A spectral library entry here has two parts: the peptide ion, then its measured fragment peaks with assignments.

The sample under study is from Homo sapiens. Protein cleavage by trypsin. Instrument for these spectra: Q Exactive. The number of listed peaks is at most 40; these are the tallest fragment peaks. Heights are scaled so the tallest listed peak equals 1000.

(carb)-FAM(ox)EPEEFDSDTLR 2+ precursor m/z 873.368
56.050 → 604
70.066 → 651 [Imm-P]
71.037 → 148
72.081 → 429
84.081 → 157
86.097 → 759 [Imm-L/I]
102.055 → 231 [Imm-E]
110.071 → 174
120.048 → 303
120.081 → 456 [Imm-F]
129.102 → 317
136.076 → 183
138.055 → 402
163.086 → 219 [a1]
175.119 → 308 [y1]
183.149 → 560
191.081 → 418 [b1]
199.107 → 203
202.053 → 346
211.144 → 555
219.079 → 683
219.112 → 161
227.102 → 270
249.090 → 251
259.072 → 238
262.117 → 1000 [b2]
277.085 → 975
284.124 → 213
326.170 → 542
348.121 → 724 [AM(ox)E internal]
356.143 → 256 [EPE internal]
359.192 → 751
366.147 → 532
389.249 → 271 [y3]
409.153 → 359 [b3]
495.189 → 308
591.309 → 308 [y5]
706.334 → 153 [y6]
853.405 → 145 [y7]
1208.532 → 589 [y10]
Chance of being right: 0.90

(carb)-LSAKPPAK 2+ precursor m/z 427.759
70.066 → 418 [Imm-P]
72.081 → 66
84.045 → 42
84.081 → 261 [Imm-K-NH3]
86.097 → 1000 [Imm-L/I]
102.055 → 65
110.071 → 156
127.087 → 99
129.102 → 836 [a1]
130.086 → 123 [y1-NH3]
136.076 → 133
141.102 → 84
147.113 → 140 [y1]
155.081 → 50
157.097 → 171 [b1]
157.133 → 153
173.128 → 45
175.119 → 105
183.113 → 55
201.123 → 114 [y2-NH3]
226.119 → 55 [b2-H2O]
229.118 → 48
232.140 → 52
235.119 → 55
284.159 → 57
369.224 → 203
394.245 → 76 [y4-H2O]
412.254 → 446 [y4]
462.229 → 56
498.268 → 41
540.351 → 45 [y5]
611.385 → 81 [y6]
625.294 → 128
652.342 → 76
698.419 → 339 [y7]
740.315 → 75
811.501 → 138
836.476 → 40
853.515 → 236
1014.472 → 41
Chance of being right: 0.90